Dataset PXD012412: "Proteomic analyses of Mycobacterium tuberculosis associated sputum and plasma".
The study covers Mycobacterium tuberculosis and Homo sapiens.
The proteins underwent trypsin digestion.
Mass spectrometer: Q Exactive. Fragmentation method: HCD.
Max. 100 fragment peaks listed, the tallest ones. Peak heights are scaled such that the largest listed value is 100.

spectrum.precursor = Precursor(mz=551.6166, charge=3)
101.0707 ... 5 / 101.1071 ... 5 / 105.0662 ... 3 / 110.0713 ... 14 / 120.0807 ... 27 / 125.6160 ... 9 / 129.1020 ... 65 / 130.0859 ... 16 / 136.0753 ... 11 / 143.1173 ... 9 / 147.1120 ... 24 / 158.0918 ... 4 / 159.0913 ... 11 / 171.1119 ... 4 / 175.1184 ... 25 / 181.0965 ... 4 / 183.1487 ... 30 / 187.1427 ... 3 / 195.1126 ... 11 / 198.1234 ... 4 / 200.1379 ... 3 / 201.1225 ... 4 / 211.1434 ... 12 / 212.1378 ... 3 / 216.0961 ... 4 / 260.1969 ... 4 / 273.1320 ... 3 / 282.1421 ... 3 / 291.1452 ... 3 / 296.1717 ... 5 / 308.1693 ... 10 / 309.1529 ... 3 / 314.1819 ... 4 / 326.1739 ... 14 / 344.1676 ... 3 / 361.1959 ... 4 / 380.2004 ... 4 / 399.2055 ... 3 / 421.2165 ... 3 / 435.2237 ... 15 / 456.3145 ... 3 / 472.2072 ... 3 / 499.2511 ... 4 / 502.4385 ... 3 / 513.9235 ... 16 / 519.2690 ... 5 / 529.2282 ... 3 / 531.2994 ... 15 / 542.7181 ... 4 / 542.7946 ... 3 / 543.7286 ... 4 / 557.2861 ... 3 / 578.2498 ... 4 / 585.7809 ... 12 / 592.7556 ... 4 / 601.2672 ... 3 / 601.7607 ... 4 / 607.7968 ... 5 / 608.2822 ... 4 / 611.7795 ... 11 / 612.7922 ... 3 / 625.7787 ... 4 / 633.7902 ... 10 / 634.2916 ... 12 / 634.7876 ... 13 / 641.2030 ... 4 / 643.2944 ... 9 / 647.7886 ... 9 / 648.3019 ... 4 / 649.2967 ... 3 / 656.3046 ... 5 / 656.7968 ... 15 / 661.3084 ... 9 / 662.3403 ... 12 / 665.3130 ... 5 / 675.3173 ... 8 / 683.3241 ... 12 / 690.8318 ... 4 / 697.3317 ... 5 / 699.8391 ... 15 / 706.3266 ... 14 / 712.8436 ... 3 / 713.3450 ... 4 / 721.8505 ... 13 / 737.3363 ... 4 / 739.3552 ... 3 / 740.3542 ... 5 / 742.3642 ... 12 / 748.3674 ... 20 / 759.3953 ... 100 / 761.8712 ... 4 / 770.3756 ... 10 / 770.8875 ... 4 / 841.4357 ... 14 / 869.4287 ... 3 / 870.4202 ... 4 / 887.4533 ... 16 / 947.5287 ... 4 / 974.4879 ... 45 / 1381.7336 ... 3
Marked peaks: 101.1071 immonium K, 120.0807 immonium F, 129.1020 y1-H2O, 130.0859 y1-NH3, 147.1120 y1, 183.1487 a2, 211.1434 b2, 456.3145 y4, 513.9235 y14+++, 656.3046 y12-H2O++, 656.7968 y12-NH3++, 665.3130 y12++, 712.8436 y13-H2O++, 713.3450 y13-NH3++, 721.8505 y13++, 761.8712 y14-NH3++, 770.3756 y14++
Possible identities:
#1 IPLDMVAGFNTPLVK and a calcium ion in place of two protons (+37.947 Da), position not fixed by the fragments (tentative, 40%)